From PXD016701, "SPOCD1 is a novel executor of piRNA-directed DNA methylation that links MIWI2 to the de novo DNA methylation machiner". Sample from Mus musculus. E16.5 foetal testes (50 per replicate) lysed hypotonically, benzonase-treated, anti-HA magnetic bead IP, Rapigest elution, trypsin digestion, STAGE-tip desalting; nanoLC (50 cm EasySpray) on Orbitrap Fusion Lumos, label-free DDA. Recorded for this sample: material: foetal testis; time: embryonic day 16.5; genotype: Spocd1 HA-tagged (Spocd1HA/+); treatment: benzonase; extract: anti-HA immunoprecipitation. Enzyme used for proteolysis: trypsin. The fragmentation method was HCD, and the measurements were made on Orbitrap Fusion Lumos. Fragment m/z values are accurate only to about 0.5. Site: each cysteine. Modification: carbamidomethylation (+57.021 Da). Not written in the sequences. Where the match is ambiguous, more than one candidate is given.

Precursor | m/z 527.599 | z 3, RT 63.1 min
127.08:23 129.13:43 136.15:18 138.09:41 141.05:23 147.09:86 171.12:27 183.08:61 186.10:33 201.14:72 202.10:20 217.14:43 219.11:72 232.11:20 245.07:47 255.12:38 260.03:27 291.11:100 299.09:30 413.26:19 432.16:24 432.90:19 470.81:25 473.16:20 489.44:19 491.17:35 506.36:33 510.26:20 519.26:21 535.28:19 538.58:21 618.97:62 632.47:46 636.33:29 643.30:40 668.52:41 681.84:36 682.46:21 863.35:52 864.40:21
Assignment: AM[Oxidation]VTSLEDSLNKEK [0.99]
Mods: oxidation on M2 | Chemical formula: C65H113N17O26S | Matched intensity: 30% | Protein match: Nucleoprotein TPR (Tpr, F6ZDS4) | Taxon: Mus musculus
Labelled peaks:
129.13,y1-H2O
147.09,y1
219.11,b2
432.16,b8²⁺
506.36,b5
538.58,y9²⁺
632.47,y11²⁺
681.84,y12²⁺
863.35,b8
864.40,b8+i